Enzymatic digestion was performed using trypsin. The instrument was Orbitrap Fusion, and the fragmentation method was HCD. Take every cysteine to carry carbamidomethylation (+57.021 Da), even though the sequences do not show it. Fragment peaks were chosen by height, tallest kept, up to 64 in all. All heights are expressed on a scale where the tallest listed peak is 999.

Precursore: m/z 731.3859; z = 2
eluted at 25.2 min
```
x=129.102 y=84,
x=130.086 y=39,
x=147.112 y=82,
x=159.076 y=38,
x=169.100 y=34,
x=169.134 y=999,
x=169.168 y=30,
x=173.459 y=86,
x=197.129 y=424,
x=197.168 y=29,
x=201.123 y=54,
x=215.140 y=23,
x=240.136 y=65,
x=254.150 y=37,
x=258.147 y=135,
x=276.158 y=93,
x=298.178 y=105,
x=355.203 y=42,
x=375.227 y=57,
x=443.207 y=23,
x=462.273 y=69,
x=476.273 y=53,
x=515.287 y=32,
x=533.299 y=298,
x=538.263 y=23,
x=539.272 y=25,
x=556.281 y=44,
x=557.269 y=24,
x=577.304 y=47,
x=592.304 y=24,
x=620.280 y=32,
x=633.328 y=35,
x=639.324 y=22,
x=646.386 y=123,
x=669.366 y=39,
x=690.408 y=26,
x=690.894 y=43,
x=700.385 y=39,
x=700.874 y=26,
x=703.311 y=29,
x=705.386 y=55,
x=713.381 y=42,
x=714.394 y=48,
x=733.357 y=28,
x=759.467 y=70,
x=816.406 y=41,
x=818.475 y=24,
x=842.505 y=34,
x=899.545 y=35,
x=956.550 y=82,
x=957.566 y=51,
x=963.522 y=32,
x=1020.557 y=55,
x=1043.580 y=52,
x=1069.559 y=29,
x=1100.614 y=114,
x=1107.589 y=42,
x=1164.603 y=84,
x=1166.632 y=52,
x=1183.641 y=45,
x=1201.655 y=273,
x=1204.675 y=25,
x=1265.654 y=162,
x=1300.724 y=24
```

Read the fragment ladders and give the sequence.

The precursor has m/z 731.3859 and charge 2+, which gives a neutral mass of 1460.757 Da.

Series: y; read from: C-terminus; start: water plus a proton (19.018):
y1 147.112: +128.094 = K
y2 276.158: +129.046 = E
y3 375.227: +99.069 = V
y4 476.273: +101.046 = T
y5 533.299: +57.026 = G
y6 646.386: +113.087 = L/I
y7 759.467: +113.081 = L/I
y9 963.522: +204.055 = a gap (could be G + M(+15.99), in either order)
y10 1020.557: +57.035 = G
y11 1107.589: +87.032 = S
y12 1164.603: +57.014 = G
y13 1265.654: +101.051 = T
Going from the last y ion to the whole peptide (MH+): 196.11 = a gap (could be P + V, in either order)

b fragments, read from the N-terminus, starting with one proton (1.007):
b2 197.129: +196.122 = a gap (could be P + V, in either order)
b3 298.178: +101.049 = T
b4 355.203: +57.025 = G
b(n) 556.281: +201.078 = a gap (could be N + S, in either order)
b(n) 703.311: +147.030 = M(+15.99)
b(n) 816.406: +113.095 = L/I

Given the precursor mass, the b ion at 556.281 and the y ion at 963.522 break bonds that are 57.03 apart: G

So far the sequence reads <196.122>TGSGGM[+15.9949]LLGTVEK, with masses in place of the unread parts. I and L are not distinguished.

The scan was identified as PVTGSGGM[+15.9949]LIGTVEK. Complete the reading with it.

196.122: PV, 196.121 by calculation
Its calculated mass is 1460.754 Da, and the precursor gives 1460.757.

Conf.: 99%
Fragment ions: y1 at 147.112, y2 at 276.158, y3 at 375.227, y4 at 476.273, y5 at 533.299, y6 at 646.386, y7 at 759.467, y9 at 963.522, y10 at 1020.557, y11 at 1107.589, y12 at 1164.603, y13 at 1265.654, y13++ at 633.328, b2 at 197.129, b3 at 298.178, b4 at 355.203, b7 at 556.281, b8 at 703.311, b9 at 816.406, y1-H2O at 129.102, y1-NH3 at 130.086, y2-H2O at 258.147, y5-H2O at 515.287, y8-CH4SO at 842.505, y10-CH4SO at 956.550, y11-CH4SO at 1043.580, y13-CH4SO at 1201.655, y14-CH4SO at 1300.724, b7-H2O at 538.263, b12-H2O at 1069.559, a2 at 169.134, internal TG at 159.076, internal VT at 201.123